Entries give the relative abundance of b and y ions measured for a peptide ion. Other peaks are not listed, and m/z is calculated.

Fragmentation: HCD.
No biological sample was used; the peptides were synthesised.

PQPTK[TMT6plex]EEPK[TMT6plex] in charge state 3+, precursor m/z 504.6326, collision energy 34
[731.41 1] (y4);
[707.92 2] (y8++);
[643.89 100] (y7++);
[602.37 1] (y3);
[595.36 4] (y6++);
[544.84 2] (y5++);
[520.28 2] (b7++);
[473.33 15] (y2);
[376.28 2] (y1);
[237.17 1] (y2++);
[226.12 21] (b2)

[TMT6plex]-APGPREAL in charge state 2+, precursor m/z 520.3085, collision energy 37
[739.41 85] (y7);
[642.36 5] (y6);
[585.34 4] (y5);
[552.33 2] (b4);
[455.28 52] (b3);
[454.76 12] (b7++);
[419.24 19] (b6++);
[398.26 2] (b2);
[370.21 8] (y7++);
[354.72 35] (b5++);
[301.21 100] (b1);
[203.14 12] (y2);
[132.10 14] (y1)

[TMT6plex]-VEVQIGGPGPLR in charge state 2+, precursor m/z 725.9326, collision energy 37
[1122.63 67] (y11);
[1066.61 24] (b9);
[1009.59 2] (b8);
[993.58 46] (y10);
[912.54 50] (b7);
[894.52 35] (y9);
[855.51 31] (b6);
[798.49 35] (b5);
[766.46 28] (y8);
[685.41 89] (b4);
[653.37 43] (y7);
[596.35 15] (y6);
[557.35 45] (b3);
[539.33 19] (y5);
[458.28 100] (b2);
[442.28 4] (y4);
[385.26 9] (y3);
[329.24 68] (b1);
[288.20 2] (y2);
[175.12 59] (y1)

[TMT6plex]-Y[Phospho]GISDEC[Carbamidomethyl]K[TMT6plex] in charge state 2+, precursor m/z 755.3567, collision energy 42
[1134.44 14] (b7);
[1037.51 33] (y7);
[980.49 10] (y6);
[974.41 23] (b6);
[867.41 56] (y5);
[845.36 100] (b5);
[780.38 16] (y4);
[730.34 13] (b4);
[665.35 78] (y3);
[643.31 39] (b3);
[536.31 61] (y2);
[530.22 62] (b2);
[473.20 75] (b1);
[376.28 65] (y1)

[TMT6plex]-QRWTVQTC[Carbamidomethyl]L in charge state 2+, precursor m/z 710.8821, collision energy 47
[1028.58 17] (b6);
[900.53 32] (b5);
[801.46 41] (b4);
[700.41 17] (b3);
[514.80 39] (b6++);
[514.33 73] (b2);
[450.77 32] (b5++);
[401.23 56] (b4++);
[358.23 100] (b1);
[292.13 93] (y2);
[132.10 37] (y1)

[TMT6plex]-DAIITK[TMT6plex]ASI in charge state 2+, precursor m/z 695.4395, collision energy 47
[1045.68 2] (y8);
[861.56 6] (y6);
[748.48 11] (y5);
[743.45 9] (b5);
[647.43 8] (y4);
[642.40 28] (b4);
[586.38 2] (b7++);
[550.86 5] (b6++);
[529.32 77] (b3);
[416.23 100] (b2);
[345.20 73] (b1)